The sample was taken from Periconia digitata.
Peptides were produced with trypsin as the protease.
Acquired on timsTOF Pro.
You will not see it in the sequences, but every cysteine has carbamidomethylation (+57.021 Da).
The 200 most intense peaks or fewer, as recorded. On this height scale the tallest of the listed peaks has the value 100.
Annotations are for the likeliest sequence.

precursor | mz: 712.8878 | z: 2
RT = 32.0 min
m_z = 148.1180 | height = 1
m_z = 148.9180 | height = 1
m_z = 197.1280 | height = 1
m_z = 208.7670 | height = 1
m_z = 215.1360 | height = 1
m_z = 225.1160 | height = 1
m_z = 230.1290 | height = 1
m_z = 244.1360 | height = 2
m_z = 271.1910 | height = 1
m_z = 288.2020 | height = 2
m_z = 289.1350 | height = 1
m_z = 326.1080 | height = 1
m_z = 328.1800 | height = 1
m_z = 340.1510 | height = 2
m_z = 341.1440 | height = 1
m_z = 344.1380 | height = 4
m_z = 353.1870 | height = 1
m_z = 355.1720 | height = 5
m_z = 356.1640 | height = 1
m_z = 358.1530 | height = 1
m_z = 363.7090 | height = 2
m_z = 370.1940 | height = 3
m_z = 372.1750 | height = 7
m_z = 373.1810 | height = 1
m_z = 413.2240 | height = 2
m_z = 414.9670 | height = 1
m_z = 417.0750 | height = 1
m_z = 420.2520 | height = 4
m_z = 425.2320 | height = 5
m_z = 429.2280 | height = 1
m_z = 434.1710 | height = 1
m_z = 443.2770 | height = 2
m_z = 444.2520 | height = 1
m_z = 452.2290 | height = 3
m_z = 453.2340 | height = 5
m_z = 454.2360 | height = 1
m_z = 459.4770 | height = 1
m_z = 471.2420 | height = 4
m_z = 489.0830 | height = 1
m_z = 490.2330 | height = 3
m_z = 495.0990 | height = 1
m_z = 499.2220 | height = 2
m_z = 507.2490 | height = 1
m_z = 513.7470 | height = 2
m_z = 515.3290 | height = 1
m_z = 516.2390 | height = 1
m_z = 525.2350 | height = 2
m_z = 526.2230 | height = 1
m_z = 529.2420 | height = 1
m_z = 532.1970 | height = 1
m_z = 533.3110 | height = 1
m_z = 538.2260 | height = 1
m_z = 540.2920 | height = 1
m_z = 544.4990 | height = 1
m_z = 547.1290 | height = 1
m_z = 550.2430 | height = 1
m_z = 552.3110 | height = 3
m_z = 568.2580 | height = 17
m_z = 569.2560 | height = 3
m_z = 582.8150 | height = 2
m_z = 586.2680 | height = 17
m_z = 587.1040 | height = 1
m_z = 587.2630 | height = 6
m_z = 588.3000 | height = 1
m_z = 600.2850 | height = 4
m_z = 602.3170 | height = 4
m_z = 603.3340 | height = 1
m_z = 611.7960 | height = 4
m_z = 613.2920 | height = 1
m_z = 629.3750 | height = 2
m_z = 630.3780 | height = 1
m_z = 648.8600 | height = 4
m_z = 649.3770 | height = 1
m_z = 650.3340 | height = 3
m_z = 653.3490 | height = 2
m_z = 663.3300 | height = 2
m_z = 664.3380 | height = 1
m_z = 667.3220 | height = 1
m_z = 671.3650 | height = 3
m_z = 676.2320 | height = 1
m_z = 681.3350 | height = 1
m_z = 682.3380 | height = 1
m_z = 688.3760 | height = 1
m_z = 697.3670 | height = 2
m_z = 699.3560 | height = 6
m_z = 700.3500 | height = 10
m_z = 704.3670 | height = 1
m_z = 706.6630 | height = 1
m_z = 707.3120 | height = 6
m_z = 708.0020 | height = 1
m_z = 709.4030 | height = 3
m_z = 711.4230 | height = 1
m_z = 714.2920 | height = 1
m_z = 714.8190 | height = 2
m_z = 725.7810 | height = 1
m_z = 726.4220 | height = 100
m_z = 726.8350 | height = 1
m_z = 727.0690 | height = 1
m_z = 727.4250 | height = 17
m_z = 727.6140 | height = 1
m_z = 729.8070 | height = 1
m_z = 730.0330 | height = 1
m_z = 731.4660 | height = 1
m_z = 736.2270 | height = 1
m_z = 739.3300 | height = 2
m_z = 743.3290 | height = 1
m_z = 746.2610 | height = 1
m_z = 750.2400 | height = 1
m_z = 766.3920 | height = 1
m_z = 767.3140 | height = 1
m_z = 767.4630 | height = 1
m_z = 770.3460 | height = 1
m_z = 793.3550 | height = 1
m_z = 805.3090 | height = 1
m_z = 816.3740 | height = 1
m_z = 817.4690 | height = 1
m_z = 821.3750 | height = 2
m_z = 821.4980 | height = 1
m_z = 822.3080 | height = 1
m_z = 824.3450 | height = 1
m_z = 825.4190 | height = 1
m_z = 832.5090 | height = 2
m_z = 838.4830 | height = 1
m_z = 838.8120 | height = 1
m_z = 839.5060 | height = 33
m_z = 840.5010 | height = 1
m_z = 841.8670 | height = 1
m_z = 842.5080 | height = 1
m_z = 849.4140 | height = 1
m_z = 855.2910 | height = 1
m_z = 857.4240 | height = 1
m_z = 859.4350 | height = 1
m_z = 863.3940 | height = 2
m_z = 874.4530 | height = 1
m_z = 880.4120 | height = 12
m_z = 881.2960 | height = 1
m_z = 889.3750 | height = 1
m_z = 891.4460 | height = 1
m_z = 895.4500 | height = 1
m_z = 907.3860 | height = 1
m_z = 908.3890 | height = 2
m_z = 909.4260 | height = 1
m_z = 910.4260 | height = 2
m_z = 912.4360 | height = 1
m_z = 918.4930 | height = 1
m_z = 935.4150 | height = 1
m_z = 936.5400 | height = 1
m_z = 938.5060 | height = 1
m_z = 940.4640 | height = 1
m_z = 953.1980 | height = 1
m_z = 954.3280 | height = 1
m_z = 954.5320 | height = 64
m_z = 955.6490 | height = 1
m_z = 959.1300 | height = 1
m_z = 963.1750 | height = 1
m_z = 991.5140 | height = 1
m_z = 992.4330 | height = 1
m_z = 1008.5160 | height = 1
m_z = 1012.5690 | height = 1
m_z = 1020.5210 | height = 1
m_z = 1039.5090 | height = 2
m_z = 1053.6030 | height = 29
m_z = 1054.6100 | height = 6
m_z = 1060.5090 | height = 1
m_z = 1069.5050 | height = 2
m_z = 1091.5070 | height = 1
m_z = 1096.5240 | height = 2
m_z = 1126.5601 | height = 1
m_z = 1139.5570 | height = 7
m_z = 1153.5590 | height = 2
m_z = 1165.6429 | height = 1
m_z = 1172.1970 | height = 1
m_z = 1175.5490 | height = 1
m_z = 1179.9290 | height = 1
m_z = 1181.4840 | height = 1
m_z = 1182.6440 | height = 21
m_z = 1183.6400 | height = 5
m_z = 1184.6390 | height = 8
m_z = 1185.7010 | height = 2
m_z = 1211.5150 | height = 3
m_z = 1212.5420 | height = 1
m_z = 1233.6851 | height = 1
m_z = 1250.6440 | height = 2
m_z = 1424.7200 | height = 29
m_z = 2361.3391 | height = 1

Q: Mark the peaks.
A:
- 288.2020: y2
- 515.3290: y4
- 629.3750: y5
- 726.4220: y6
- 363.7090: y6++
- 839.5060: y7
- 420.2520: y7++
- 954.5320: y8
- 1053.6030: y9
- 1182.6440: y10
- 372.1750: b3
- 471.2420: b4
- 586.2680: b5
- 699.3560: b6
- 1250.6440: b11
- 709.4030: y6-NH3
- 582.8150: y10-H2O++
- 453.2340: b4-H2O
- 568.2580: b5-H2O
- 681.3350: b6-H2O
- 215.1360: a2
- 704.3670: prec-NH3++
- 552.3110: internal PNQVI
- 373.1810: b3 M+1
- 454.2360: b4-H2O M+1
- 569.2560: b5-H2O M+1
- 630.3780: y5 M+1
- 682.3380: b6-H2O M+1
- 727.4250: y6 M+1
- 1054.6100: y9 M+1
- 1183.6400: y10 M+1
- 1184.6390: y10 M+2

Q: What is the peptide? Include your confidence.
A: EIEVDLPNQVIR, probability 99%

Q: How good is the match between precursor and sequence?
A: The theoretical value, m/z 712.8908, yields a relative error of -4.2 ppm.

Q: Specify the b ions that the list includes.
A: b3, b4, b5, b6 and b11.

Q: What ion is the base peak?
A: It is y6 at m/z 726.4220: the last 6 residues (PNQVIR), charge 1+.